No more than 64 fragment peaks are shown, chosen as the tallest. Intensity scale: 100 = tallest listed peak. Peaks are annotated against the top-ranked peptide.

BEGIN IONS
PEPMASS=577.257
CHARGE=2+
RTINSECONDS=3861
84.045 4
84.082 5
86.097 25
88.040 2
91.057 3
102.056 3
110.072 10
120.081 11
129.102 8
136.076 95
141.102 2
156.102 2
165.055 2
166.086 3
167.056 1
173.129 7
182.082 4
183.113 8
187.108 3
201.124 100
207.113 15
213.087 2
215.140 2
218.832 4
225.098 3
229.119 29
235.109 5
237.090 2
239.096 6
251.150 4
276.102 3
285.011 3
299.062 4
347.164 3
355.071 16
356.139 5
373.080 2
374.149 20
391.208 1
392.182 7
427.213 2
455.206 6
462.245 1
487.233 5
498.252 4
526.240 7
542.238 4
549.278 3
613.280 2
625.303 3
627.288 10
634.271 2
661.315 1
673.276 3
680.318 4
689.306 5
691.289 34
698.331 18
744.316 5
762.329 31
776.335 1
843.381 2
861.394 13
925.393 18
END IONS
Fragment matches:
ion	m/z
y2+	237.090
y3+	374.149
y4+	487.233
y5+	634.271
y6+	691.289
y7+	762.329
y8+	925.393
b2+	229.119
b3+	392.182
y3-H2O+	356.139
y6-H2O+	673.276
y7-CH4SO+	698.331
y7-H2O+	744.316
y8-CH4SO+	861.394
a1+	88.040
a2+	201.124
int. YA-CO	207.113
int. HS	225.098
int. YA	235.109
int. LH	251.150
int. AGM(+15.99)	276.102
int. GM(+15.99)LH	455.206
Imm-L/I	86.097
Imm-H	110.072
Imm-Y	136.076
Proposed sequence: DLYAGM(+15.99)LHSM
Confidence in the match: confident, 99%
Modified residues: oxidation on M6 | Elemental formula: C49H76N12O16S2 | Theoretical neutral mass: 1152.4944 Da | Matched intensity: 75% | Protein: Holliday junction recognition protein (HJURP, Q8NCD3) | Location: 262-271 | Protein's organism: Homo sapiens | Order taken from the database: D1-L2, S9-M10

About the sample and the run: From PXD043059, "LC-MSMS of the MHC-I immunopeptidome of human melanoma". Sample source (organism): Homo sapiens. No enzymatic digestion preceded the measurement of these peptides. The instrument was orbitrap.